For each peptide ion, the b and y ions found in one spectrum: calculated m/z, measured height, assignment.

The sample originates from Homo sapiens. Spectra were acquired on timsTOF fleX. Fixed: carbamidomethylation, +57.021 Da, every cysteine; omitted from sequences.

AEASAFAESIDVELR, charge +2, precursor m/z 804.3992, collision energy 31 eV
BEGIN PEAKS
1031.537(100) [y9]
777.341(98) [b8]
960.500(82) [y8]
831.457(79) [y7]
417.246(75) [y3]
864.373(66) [b9]
1178.605(15) [y10]
END PEAKS

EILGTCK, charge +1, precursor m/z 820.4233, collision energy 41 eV
BEGIN PEAKS
465.213(100) [y4]
578.297(90) [y5]
674.318(66) [b6]
408.191(64) [y3]
691.381(61) [y6]
END PEAKS

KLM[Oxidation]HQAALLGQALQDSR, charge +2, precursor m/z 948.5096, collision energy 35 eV
BEGIN PEAKS
262.151(100) [y2]
1171.643(98) [y11]
1022.582(90) [b9]
1634.868(49) [b15]
1242.680(41) [y12]
END PEAKS

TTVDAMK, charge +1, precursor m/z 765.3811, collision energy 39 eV
BEGIN PEAKS
664.333(100) [y6]
203.103(80) [b2]
464.217(65) [y4]
349.190(56) [y3]
563.286(56) [y5]
END PEAKS

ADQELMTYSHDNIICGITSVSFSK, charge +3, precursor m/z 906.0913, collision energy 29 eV
BEGIN PEAKS
315.130(100) [b3]
816.372(73) [b14^2]
839.417(66) [y15^2]
599.810(63) [y11^2]
543.268(53) [y10^2]
1125.014(52) [b20^2]
1168.530(52) [b21^2]
468.245(51) [y4]
557.257(51) [b5]
896.387(51) [b15^2]
759.830(49) [b13^2]
381.213(48) [y3]
646.267(48) [b11^2]
1080.509(46) [y19^2]
964.465(45) [y17^2]
703.288(45) [b12^2]
755.393(43) [y7]
688.297(36) [b6]
1085.530(34) [y10]
654.346(33) [y6]
925.499(33) [y9]
789.345(30) [b7]
1014.988(30) [y18^2]
656.352(30) [y12^2]
868.477(29) [y8]
952.408(28) [b8]
924.898(27) [b16^2]
1031.964(23) [b18^2]
1198.614(23) [y11]
981.440(22) [b17^2]
1201.572(22) [y21^2]
567.314(21) [y5]
234.145(19) [y2]
1405.569(16) [b12]
444.173(15) [b4]
1285.581(5) [b23^2]
END PEAKS

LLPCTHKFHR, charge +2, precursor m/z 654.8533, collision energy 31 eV
BEGIN PEAKS
585.307(100) [b5]
825.448(60) [y6]
484.259(45) [b4]
587.341(43) [y4]
1134.588(42) [b9]
724.400(39) [y5]
END PEAKS

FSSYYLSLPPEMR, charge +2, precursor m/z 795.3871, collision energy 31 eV
BEGIN PEAKS
629.308(100) [y5]
848.383(61) [b7]
942.508(55) [y8]
829.424(53) [y7]
961.467(50) [b8]
742.392(28) [y6]
1105.571(16) [y9]
END PEAKS

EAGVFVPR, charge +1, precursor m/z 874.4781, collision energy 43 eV
BEGIN PEAKS
518.309(100) [y4]
674.398(78) [y6]
357.177(73) [b4]
371.240(66) [y3]
504.245(64) [b5]
745.436(61) [y7]
END PEAKS

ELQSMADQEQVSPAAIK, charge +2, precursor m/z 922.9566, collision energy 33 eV
BEGIN PEAKS
371.193(100) [b3]
589.265(70) [b5]
458.225(69) [b4]
499.324(59) [y5]
1585.716(59) [b15]
1185.611(54) [y11]
1070.584(50) [y10]
586.356(49) [y6]
942.525(49) [y9]
1259.557(48) [b11]
331.234(43) [y3]
813.483(41) [y8]
660.302(38) [b6]
1256.648(37) [y12]
775.329(35) [b7]
1160.489(35) [b10]
1032.430(34) [b9]
685.424(14) [y7]
1346.589(13) [b12]
END PEAKS